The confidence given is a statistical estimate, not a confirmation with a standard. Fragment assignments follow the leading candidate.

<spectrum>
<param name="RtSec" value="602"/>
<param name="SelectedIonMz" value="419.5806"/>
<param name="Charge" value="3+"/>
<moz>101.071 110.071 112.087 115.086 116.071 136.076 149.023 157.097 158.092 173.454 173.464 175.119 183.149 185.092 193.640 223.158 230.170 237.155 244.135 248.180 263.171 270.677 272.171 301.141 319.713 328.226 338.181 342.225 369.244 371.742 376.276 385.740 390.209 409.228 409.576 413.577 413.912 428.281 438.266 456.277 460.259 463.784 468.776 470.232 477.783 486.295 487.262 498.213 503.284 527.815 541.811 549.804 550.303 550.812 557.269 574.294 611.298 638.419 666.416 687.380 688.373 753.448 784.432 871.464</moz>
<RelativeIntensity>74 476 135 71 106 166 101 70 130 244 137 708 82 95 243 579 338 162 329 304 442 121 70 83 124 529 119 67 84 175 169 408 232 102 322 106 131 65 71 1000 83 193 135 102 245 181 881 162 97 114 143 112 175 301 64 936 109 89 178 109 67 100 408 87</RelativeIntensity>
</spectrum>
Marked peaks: 175.119 y1 +R; 390.209 y3 +SQ; 487.262 y4 +P; 244.135 y4^2; 574.294 y5 +S; 687.380 y6 +I; 784.432 y7 +P; 871.464 y8 +S; 193.640 b1^2 +[+229.1629]-R; 237.155 b2^2 +S; 342.225 b4^2 +PI; 385.740 b5^2 +S; 477.783 b7^2 +PS; 541.811 b8^2 +Q; 158.092 y1-NH3; 470.232 y4-NH3; 557.269 y5-NH3; 456.277 b2-NH3; 666.416 b4-NH3; 753.448 b5-NH3; 468.776 b7-H2O^2; 413.577 precursor-H2O^3; 157.097 internal SP-CO; 185.092 internal SP; 101.071 imm Q; 112.087 imm R-NH3; 230.170 whole tag; 413.912 precursor-H2O^3+i
Proposed peptides:
1) [+229.1629]-RSPISPSQR [99%]
Modified residues: a TMT 6/10/11-plex tag on the N-terminus | Calculated monoisotopic mass: 1255.7200 Da | Mass error: -0.0 ppm | Backbone bonds with an ion: 8 of 8 | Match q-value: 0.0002 | Species: Homo sapiens | Precursor neutral mass: 1255.720 Da

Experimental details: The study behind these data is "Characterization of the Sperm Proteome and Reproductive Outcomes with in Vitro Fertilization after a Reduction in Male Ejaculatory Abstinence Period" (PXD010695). The sample was obtained from Homo sapiens. Conditions of this sample: material: sperm from semen; clinical group: normal. Proteolysis: trypsin. Mass spectrometer Orbitrap Fusion, fragmentation HCD.